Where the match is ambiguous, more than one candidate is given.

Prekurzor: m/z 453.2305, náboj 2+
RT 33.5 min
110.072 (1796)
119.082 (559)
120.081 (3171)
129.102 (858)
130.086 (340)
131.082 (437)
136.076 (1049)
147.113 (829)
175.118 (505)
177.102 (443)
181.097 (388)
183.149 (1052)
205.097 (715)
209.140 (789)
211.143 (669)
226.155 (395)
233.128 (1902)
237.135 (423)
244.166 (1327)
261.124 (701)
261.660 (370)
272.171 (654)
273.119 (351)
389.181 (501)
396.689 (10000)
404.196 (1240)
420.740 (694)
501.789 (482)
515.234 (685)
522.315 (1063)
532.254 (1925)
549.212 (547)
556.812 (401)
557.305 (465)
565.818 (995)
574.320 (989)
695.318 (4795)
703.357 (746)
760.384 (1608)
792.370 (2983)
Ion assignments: 129.102 -> y1-H2O | 130.086 -> y1-NH3 | 136.076 -> imm. Y | 147.113 -> y1 | 183.149 -> a2 | 211.143 -> b2 | 226.155 -> y2-H2O | 233.128 -> PY-CO internal | 244.166 -> y2 | 261.124 -> PY internal | 389.181 -> PYQ internal | 396.689 -> y6++ | 404.196 -> y3 | 532.254 -> y4 | 549.212 -> PYQC(+57.02) internal | 695.318 -> y5 | 792.370 -> y6
Putative peptide: LPYQC(+57.02)PK
Est. probability: 0.99
Lower-ranked matches: none close
Modified residues: carbamidomethylation on C5
Calculated mass: 904.4477 Da
Matched intensity: 62%
Cleavages seen: 6 of 6
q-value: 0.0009

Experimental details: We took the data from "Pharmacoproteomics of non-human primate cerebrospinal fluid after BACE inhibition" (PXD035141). Sample organism: Macaca mulatta. Recorded for this sample: material: cerebrospinal fluid. Enzyme used for proteolysis: trypsin. Fragment spectra were generated by HCD and measured on Q Exactive.